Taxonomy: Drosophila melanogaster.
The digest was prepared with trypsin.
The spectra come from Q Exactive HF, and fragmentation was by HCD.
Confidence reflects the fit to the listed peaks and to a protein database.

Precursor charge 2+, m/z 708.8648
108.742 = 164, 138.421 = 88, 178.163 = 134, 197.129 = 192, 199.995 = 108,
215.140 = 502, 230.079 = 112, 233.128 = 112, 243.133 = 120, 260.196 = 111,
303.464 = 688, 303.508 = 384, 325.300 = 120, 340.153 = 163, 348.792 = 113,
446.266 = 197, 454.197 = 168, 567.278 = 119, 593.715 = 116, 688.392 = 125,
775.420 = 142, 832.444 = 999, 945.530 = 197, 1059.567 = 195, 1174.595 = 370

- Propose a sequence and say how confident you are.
  1. EIDNLGSEIGELK - 0.99

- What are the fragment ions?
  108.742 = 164 [none], 138.421 = 88 [none], 178.163 = 134 [none], 197.129 = 192 [none], 199.995 = 108 [none],
215.140 = 502 [a2], 230.079 = 112 [int(DN)], 233.128 = 112 [none], 243.133 = 120 [b2], 260.196 = 111 [y2],
303.464 = 688 [none], 303.508 = 384 [none], 325.300 = 120 [none], 340.153 = 163 [b3-H2O], 348.792 = 113 [none],
446.266 = 197 [y4], 454.197 = 168 [b4-H2O], 567.278 = 119 [b5-H2O], 593.715 = 116 [none], 688.392 = 125 [y6],
775.420 = 142 [y7], 832.444 = 999 [y8], 945.530 = 197 [y9], 1059.567 = 195 [y10], 1174.595 = 370 [y11]

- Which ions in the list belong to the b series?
  b2.